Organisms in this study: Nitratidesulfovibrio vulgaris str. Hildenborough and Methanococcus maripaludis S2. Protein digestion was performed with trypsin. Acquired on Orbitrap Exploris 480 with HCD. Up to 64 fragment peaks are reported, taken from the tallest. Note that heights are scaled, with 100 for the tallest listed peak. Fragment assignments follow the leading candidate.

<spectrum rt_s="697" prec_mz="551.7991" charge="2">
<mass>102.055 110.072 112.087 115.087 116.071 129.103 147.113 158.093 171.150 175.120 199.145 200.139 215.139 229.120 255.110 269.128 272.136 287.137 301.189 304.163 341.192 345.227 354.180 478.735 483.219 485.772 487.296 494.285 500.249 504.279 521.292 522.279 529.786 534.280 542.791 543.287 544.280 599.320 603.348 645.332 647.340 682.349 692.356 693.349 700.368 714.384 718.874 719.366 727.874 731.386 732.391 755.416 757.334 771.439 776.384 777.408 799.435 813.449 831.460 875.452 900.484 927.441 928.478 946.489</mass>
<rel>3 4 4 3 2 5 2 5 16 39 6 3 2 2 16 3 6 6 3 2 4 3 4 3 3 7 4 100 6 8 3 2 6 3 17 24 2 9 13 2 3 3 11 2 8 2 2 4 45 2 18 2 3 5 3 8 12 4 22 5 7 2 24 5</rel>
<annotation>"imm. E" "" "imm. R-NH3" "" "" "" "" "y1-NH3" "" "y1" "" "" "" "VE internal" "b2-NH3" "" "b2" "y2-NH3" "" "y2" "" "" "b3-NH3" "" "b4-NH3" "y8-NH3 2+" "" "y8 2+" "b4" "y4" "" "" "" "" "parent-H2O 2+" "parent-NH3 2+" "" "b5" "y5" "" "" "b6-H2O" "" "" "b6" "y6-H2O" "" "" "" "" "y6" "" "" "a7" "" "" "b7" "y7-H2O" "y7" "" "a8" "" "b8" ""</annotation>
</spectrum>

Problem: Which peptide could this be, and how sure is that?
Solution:
1) DRVEVTVER	99%

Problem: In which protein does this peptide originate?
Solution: Nucleic acid-binding protein, putative (DVU_2141, Q72A56, Nitratidesulfovibrio vulgaris), residues 79 to 87.

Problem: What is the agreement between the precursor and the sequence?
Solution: The error is +5.3 ppm, given a calculated m/z of 551.7962.

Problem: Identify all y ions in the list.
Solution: y1, y2, y4, y5, y6, y7 and y8.

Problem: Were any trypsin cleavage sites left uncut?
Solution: Total missed: 1 (after R2).